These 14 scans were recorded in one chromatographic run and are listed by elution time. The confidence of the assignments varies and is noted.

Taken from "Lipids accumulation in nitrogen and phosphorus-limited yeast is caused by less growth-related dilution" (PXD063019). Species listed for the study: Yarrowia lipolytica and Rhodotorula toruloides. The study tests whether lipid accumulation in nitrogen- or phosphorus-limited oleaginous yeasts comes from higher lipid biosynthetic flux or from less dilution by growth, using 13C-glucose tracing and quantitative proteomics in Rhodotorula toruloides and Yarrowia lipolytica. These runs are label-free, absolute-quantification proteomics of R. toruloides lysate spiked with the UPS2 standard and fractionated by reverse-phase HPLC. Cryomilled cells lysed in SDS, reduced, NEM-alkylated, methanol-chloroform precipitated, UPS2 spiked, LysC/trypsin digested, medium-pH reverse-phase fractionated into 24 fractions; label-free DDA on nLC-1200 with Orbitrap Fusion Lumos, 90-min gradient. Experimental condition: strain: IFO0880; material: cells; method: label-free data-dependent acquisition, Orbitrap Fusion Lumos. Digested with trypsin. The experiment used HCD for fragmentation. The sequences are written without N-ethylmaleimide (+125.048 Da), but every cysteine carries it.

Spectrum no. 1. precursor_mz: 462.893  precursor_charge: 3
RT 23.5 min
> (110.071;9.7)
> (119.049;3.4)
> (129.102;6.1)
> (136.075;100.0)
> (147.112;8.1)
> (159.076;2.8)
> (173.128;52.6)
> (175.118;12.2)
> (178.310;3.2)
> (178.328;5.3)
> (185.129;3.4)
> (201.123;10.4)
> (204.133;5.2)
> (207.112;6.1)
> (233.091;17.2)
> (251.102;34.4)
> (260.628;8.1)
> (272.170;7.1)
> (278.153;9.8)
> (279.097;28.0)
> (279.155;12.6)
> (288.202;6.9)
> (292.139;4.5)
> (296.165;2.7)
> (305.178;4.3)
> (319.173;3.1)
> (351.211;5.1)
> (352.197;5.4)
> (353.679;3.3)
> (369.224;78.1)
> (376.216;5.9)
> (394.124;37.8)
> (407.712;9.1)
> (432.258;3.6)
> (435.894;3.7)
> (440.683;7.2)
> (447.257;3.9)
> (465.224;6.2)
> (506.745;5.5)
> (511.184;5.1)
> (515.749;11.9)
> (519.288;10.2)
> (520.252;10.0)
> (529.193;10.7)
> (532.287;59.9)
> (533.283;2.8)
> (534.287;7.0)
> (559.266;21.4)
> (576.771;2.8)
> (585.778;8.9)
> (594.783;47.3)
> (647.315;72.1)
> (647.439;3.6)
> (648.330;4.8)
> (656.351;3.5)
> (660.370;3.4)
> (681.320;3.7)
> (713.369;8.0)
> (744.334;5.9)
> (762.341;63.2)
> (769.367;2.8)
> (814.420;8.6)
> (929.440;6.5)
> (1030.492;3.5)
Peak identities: no assignments
Possible peptides: no peptide assigned
Some peaks fit a peptide that may have been co-isolated: YDDYPPR [z=2] - 175.118 (y(1)), 272.170 (y(2)), 279.097 (b(2)), 369.224 (y(3)), 394.124 (b(3)), 532.287 (y(4)), 647.315 (y(5)), 762.341 (y(6))

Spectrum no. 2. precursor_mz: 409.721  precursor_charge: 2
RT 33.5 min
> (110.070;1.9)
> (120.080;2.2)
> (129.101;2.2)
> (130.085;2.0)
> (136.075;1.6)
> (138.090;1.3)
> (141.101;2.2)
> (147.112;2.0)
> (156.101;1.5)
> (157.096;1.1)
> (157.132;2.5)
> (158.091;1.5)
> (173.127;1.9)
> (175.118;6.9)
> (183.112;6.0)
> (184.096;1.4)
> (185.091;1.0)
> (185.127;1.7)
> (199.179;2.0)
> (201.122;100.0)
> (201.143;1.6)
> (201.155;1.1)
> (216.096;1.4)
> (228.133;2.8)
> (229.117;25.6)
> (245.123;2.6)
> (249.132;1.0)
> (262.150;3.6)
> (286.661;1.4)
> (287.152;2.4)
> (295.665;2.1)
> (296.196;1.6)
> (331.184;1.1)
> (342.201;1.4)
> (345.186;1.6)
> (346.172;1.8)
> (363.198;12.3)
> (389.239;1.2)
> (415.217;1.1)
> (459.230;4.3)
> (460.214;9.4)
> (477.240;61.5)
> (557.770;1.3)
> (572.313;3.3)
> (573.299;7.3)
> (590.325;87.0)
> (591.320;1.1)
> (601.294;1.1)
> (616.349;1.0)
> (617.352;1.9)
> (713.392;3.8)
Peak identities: 175.118 (y(1) +R), 262.150 (y(2) +S), 363.198 (y(3) +T), 477.240 (y(4) +N), 590.325 (y(5) +L), 295.665 (y(5)^2), 229.117 (b(2) +DL), 342.201 (b(3) +L), 158.091 (y(1)-NH3), 245.123 (y(2)-NH3), 345.186 (y(3)-H2O), 346.172 (y(3)-NH3), 459.230 (y(4)-H2O), 460.214 (y(4)-NH3), 572.313 (y(5)-H2O), 573.299 (y(5)-NH3), 286.661 (y(5)-H2O^2), 287.152 (y(5)-NH3^2), 201.122 (a(2)), 216.096 (internal NT), 228.133 (internal LN)
Possible peptides:
* DLLNTSR | medium

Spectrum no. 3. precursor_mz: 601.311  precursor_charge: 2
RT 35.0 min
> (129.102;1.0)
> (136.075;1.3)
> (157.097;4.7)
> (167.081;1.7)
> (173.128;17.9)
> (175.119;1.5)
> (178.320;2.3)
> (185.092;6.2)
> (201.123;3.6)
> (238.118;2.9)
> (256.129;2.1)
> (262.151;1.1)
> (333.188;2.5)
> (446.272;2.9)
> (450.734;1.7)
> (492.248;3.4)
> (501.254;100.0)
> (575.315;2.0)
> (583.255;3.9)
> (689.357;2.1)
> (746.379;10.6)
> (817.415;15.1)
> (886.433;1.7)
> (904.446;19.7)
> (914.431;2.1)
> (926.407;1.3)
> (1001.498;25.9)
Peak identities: no assignments
Possible peptides: none found

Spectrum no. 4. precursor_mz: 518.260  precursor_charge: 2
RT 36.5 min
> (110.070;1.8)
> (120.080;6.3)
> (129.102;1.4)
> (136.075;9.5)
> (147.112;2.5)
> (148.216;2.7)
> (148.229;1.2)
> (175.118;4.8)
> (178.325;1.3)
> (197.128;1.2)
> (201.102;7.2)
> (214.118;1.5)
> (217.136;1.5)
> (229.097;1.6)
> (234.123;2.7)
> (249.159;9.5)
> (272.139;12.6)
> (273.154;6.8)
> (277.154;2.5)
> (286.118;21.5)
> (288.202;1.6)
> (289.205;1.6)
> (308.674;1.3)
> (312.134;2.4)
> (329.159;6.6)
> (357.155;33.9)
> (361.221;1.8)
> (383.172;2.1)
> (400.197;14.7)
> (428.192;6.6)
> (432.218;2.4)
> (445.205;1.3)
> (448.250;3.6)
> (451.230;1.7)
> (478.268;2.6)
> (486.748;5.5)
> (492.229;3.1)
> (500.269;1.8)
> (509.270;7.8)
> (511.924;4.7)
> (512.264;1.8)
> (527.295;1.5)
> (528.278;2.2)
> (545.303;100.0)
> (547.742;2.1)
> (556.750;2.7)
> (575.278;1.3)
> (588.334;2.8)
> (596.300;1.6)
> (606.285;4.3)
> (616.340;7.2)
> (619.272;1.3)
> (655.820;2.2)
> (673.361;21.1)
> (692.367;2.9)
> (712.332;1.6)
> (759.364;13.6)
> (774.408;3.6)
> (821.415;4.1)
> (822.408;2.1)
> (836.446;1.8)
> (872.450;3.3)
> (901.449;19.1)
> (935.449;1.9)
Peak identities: no assignments
Possible peptides: no reliable match

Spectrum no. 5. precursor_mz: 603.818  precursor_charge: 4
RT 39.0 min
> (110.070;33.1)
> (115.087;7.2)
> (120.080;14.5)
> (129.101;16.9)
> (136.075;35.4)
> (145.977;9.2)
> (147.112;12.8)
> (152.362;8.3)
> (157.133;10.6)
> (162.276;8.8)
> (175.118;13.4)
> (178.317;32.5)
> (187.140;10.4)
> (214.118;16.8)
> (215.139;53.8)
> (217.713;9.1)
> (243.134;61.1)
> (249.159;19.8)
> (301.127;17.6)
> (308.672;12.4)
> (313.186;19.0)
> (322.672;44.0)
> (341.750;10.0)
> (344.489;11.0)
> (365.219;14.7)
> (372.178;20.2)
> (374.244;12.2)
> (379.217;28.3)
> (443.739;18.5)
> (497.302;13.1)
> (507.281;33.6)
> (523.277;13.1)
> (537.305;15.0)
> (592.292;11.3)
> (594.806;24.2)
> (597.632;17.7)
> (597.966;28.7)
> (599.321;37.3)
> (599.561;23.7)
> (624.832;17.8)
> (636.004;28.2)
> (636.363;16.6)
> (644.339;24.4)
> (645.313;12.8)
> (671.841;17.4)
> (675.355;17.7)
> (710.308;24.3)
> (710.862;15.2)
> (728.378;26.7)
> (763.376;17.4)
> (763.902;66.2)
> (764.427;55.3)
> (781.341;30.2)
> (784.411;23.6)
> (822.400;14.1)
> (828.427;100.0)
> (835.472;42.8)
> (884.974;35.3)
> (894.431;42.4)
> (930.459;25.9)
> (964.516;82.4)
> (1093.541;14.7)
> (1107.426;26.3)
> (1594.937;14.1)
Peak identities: 175.118 (y(1) +R), 671.841 (y(11)^2), 728.378 (y(12)^2 +L), 763.902 (y(13)^2 +A), 828.427 (y(14)^2 +E), 884.974 (y(15)^2 +I), 636.004 (y(16)^3 +H), 507.281 (b(4)), 644.339 (b(5) +H), 322.672 (b(5)^2), 379.217 (b(6)^2 +I), 443.739 (b(7)^2 +E), 599.321 (p-H2O^4), 599.561 (p-NH3^4), 110.070 (imm. H)
Possible peptides:
* NRVHHIEALLSRPDVNEEQR | fairly high
Theoretical neutral mass: 2411.2418 Da
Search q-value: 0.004
Order not fixed by the main ion series: N1-H4, L10-Q19

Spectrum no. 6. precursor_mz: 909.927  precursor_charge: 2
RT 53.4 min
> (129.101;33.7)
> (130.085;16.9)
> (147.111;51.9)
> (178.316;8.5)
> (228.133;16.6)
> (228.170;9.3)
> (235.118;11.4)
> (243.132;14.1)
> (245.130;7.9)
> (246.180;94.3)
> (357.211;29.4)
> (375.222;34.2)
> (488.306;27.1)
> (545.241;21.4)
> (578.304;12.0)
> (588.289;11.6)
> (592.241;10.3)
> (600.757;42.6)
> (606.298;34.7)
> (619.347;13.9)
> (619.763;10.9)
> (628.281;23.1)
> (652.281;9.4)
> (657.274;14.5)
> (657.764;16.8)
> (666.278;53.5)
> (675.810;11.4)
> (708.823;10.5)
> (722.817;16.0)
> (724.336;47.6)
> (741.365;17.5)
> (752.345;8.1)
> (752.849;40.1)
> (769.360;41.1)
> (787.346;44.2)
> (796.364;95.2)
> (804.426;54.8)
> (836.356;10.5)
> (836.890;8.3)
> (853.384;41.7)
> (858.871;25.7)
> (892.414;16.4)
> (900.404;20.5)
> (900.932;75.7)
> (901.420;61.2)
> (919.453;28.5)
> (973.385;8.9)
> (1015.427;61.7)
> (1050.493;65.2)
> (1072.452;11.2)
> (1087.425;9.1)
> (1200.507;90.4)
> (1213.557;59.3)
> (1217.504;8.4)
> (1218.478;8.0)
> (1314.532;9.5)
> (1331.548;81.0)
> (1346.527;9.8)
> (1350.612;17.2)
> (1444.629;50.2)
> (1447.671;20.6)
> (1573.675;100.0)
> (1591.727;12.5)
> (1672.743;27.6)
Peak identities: no assignments
Possible peptides: unassigned

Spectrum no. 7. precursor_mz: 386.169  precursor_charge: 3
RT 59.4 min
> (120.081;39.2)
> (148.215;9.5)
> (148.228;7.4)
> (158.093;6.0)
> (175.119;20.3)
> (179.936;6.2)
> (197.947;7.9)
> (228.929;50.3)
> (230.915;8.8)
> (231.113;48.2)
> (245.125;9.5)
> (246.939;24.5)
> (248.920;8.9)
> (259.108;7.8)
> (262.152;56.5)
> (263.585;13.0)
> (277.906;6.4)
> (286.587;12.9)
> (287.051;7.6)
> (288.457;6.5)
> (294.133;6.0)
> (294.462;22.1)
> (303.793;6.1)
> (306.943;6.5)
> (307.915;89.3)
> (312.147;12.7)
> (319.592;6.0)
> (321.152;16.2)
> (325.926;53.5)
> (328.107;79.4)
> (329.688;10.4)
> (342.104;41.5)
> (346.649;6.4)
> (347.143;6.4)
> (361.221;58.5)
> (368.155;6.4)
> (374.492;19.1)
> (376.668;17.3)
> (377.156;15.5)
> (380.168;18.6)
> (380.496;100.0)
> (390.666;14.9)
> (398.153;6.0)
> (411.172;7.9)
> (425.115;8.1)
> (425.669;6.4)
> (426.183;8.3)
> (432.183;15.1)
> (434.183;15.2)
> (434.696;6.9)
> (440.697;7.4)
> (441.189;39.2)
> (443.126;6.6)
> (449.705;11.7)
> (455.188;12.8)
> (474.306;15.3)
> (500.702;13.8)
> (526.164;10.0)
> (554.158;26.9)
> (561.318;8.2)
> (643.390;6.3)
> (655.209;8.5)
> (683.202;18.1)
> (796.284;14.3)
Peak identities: no assignments
Possible peptides: unidentified

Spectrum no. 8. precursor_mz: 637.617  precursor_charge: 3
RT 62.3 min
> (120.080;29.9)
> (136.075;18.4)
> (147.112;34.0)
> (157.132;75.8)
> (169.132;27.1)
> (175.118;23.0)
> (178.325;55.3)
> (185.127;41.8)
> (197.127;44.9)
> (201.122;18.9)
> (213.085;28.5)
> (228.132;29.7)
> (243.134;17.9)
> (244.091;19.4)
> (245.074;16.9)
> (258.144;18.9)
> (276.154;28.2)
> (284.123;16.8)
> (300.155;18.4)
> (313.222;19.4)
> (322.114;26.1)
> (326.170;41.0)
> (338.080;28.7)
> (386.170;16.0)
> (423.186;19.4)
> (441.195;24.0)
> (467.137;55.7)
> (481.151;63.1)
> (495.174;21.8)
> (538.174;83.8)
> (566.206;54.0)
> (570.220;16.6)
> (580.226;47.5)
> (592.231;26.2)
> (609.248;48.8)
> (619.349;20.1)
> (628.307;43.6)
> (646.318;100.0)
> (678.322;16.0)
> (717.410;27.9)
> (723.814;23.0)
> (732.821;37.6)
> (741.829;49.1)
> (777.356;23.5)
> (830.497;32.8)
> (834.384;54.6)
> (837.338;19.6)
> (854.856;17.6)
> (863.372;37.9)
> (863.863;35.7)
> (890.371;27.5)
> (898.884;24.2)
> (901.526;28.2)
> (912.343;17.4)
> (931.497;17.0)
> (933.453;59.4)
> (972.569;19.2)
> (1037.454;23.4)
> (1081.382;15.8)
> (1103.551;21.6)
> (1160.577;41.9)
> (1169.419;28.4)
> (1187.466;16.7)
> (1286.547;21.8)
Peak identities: no assignments
Possible peptides: none found

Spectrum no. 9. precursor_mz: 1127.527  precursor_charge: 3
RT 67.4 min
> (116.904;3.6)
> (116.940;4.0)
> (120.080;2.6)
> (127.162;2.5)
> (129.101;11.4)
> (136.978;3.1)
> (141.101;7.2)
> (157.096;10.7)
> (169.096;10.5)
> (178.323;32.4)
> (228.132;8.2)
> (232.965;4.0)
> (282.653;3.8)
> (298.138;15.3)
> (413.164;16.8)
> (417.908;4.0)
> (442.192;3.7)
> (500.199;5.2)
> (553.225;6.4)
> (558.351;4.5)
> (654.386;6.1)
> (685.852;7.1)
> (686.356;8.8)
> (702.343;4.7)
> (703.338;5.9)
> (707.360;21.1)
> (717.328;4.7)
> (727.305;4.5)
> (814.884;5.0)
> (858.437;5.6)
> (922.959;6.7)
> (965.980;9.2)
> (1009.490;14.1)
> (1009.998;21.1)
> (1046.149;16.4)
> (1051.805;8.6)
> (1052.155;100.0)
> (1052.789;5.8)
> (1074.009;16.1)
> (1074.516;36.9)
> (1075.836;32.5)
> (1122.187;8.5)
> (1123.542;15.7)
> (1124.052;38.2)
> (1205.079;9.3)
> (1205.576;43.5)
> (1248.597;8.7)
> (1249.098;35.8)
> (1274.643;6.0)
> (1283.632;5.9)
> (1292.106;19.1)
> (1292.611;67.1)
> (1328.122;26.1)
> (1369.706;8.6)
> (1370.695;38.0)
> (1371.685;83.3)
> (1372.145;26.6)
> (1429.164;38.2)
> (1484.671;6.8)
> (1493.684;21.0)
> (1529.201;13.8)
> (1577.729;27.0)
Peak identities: 707.360 (y(6)), 858.437 (y(16)^2), 965.980 (y(19)^2 +SGA), 1009.490 (y(20)^2 +S), 1074.009 (y(21)^2 +E), 1123.542 (y(22)^2 +V), 1205.079 (y(23)^2 +Y), 1248.597 (y(24)^2 +S), 1292.106 (y(25)^2 +S), 157.096 (b(2) +GV), 228.132 (b(3) +A), 1484.671 (y(29)-NH3^2), 129.101 (a(2)), 120.080 (imm. F), 1009.998 (y(20)^2 isotope), 1074.516 (y(21)^2 isotope), 1124.052 (y(22)^2 isotope)
Possible peptides:
* GVAPAEDSASSYVESSGASSVVNGPRPDGAWFAR | fairly high
Theoretical neutral mass: 3379.5705 Da
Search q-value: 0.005
Order not fixed by the main ion series: G1-V2, P4-A9, S16-A18, S19-D28, G29-R34

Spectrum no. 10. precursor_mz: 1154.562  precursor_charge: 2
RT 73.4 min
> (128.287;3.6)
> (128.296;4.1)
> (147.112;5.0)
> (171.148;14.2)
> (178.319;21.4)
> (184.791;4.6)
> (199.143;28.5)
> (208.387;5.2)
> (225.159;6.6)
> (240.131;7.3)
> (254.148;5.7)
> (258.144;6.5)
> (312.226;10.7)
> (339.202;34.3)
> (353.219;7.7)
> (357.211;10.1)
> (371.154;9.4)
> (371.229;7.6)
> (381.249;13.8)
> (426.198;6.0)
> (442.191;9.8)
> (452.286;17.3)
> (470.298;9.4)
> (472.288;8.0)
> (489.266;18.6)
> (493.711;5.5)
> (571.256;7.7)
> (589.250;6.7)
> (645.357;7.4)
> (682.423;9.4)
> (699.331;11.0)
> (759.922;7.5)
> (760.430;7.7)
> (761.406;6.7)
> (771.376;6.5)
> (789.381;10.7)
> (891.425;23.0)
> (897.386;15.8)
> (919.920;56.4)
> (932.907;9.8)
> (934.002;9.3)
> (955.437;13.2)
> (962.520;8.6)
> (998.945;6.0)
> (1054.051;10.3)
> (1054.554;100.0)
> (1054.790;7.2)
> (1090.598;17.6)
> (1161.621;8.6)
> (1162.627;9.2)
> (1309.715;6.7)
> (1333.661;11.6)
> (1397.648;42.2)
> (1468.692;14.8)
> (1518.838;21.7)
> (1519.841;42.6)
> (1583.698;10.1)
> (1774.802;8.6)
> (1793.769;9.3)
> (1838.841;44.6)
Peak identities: no assignments
Possible peptides: not identified

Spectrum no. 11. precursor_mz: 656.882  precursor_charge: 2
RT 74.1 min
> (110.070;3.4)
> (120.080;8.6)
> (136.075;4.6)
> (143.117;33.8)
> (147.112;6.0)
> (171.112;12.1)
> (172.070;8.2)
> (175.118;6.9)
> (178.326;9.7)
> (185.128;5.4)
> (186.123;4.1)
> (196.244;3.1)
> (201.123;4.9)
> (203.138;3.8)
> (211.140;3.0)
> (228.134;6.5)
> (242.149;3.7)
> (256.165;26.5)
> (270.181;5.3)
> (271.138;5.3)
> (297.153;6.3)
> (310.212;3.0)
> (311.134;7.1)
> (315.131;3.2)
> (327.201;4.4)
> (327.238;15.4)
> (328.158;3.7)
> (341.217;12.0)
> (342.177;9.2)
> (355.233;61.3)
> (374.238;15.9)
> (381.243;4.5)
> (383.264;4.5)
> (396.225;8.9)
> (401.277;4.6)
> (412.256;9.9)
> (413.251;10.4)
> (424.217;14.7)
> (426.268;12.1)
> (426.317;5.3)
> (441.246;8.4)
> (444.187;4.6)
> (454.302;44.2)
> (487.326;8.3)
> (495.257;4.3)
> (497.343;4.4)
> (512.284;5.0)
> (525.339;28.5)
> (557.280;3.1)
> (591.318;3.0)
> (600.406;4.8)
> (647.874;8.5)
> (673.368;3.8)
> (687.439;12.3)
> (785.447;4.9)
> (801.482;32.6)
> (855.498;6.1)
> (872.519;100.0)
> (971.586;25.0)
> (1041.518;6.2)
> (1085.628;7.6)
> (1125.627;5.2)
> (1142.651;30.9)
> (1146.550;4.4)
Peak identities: no assignments
Possible peptides: unidentified

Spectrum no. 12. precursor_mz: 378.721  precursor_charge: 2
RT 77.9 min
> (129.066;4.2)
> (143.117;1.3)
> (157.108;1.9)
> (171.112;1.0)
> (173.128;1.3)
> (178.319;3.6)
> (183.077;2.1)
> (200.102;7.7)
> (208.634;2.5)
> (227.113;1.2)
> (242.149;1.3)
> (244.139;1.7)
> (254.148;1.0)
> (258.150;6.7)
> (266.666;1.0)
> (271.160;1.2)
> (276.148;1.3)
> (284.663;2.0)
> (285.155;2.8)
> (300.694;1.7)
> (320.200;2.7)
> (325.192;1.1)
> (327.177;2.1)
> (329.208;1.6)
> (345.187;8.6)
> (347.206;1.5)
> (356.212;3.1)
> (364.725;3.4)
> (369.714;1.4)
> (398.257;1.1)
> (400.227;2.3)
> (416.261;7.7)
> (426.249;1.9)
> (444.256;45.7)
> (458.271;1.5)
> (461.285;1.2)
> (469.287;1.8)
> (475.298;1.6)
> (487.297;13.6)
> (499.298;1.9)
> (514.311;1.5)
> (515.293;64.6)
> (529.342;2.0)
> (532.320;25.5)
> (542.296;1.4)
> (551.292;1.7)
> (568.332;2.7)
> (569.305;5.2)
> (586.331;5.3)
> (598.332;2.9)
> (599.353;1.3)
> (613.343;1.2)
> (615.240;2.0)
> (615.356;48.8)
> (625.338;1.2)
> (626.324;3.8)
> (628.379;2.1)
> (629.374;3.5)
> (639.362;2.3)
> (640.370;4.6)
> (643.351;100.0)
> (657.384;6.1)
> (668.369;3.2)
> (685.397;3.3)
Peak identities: no assignments
Possible peptides: no peptide assigned

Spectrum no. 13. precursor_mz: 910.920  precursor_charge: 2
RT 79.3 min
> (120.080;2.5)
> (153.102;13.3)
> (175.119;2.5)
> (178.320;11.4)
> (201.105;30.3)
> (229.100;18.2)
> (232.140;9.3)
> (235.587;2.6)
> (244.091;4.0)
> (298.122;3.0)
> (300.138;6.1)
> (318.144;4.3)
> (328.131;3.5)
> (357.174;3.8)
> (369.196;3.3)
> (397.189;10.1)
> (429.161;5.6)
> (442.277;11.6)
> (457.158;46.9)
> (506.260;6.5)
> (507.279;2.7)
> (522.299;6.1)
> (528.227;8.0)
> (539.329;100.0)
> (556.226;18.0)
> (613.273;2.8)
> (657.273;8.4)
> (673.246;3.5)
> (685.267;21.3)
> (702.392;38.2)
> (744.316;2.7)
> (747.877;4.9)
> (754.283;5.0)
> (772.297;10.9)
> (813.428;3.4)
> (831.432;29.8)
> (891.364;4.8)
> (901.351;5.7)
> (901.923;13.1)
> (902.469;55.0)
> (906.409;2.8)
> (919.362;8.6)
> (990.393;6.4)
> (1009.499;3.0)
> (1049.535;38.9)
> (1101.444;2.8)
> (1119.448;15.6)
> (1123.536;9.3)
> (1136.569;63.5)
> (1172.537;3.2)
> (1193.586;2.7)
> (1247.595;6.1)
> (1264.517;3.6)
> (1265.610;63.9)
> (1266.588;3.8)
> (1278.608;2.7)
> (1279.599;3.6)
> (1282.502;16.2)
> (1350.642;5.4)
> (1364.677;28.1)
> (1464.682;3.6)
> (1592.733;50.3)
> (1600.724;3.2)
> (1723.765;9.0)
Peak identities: no assignments
Possible peptides: not identified

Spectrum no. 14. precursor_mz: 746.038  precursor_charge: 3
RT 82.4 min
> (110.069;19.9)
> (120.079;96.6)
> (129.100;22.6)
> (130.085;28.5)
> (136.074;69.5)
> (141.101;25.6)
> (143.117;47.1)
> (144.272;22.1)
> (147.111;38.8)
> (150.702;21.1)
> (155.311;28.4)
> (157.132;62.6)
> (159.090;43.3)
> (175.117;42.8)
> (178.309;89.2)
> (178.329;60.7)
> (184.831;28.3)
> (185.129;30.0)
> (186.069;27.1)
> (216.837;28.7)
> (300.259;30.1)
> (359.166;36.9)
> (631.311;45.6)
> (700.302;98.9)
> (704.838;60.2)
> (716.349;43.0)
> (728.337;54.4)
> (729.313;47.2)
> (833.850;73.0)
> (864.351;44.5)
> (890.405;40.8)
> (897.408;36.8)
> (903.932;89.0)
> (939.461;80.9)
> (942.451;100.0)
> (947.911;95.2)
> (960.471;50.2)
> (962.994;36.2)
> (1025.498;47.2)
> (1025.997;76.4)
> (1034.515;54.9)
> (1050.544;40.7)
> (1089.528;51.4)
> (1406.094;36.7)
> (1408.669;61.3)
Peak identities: no assignments
Possible peptides: not identified